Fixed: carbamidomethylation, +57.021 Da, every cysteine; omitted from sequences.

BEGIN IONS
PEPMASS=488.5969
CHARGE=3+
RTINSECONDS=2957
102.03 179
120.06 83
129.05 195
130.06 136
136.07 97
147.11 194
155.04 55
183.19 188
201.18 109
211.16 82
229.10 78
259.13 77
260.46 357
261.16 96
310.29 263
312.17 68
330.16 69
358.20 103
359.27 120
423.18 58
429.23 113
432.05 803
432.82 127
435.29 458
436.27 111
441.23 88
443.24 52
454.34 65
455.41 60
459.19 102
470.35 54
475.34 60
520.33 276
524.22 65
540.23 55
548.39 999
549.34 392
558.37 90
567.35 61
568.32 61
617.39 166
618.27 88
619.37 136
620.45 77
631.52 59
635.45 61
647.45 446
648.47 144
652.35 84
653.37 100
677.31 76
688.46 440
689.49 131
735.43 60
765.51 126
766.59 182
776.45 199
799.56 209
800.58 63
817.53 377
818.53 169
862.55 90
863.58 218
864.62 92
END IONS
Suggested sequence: YRDIVEAEEVIK
How sure: 99%
Runners-up: nothing close
Formula: C65H106N16O22 | Calculated monoisotopic mass: 1462.7668 Da | Precursor mass error: +1.4 ppm | Intensity explained: 50% | Bonds covered: 8 of 11 | Residues whose order the peaks leave open: Y1-D3
Marked peaks:
147.11,y1
260.46,y2
359.27,y3
617.39,y5
688.46,y6
817.53,y7
435.29,b3
548.39,b4
647.45,b5
776.45,b6
470.35,y4-H2O
520.33,a4
136.07,immonium Y
436.27,b3 M+1
549.34,b4 M+1
618.27,y5 M+1
648.47,b5 M+1
689.49,y6 M+1
818.53,y7 M+1

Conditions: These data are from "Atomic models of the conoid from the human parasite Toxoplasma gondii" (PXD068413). The sample comes from Toxoplasma gondii. Digestion enzyme: trypsin. The spectra were recorded on Orbitrap Eclipse. Fragment m/z values are accurate only to about 0.5.